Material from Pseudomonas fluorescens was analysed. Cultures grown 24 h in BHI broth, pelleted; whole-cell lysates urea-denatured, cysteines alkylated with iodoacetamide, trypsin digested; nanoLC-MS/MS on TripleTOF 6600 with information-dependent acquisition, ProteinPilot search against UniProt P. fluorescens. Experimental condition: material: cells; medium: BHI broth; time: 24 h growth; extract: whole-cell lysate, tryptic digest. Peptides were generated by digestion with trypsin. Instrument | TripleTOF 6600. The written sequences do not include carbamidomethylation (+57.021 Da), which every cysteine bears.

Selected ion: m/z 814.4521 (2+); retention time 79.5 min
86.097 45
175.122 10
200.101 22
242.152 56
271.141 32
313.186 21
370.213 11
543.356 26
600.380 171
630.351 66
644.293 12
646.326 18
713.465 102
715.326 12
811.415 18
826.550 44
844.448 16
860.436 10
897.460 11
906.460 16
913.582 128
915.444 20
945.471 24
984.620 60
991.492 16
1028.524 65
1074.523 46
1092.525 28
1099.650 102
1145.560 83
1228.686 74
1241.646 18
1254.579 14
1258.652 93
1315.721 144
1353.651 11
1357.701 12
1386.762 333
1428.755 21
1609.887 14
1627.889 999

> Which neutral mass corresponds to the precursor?
1626.890 Da, obtained as 2 × (m/z − 1.00728).

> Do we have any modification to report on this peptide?
No, none.

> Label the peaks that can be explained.
175.122: y(1)+ +R; 543.356: y(5)+; 600.380: y(6)+ +G; 713.465: y(7)+ +I; 826.550: y(8)+ +L; 913.582: y(9)+ +S; 984.620: y(10)+ +A; 1099.650: y(11)+ +D; 1228.686: y(12)+ +E; 1315.721: y(13)+ +S; 1386.762: y(14)+ +A; 242.152: b(2)+ +LQ; 313.186: b(3)+ +A; 644.293: b(6)+ +SED; 715.326: b(7)+ +A; 915.444: b(9)+ +SL; 1028.524: b(10)+ +I; 1241.646: b(13)+ +GGV; 200.101: int. QA; 86.097: immonium L/I

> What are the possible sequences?
LQASEDASLIGGVVIR
Confidence: 99%
Other candidates: none close

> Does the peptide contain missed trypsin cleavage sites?
Missed cleavages: none.

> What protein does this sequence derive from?
ATP synthase subunit delta (atpH, C3K1E9), residues 140 to 155.

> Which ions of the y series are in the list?
y1, y5, y6, y7, y8, y9, y10, y11, y12, y13 and y14.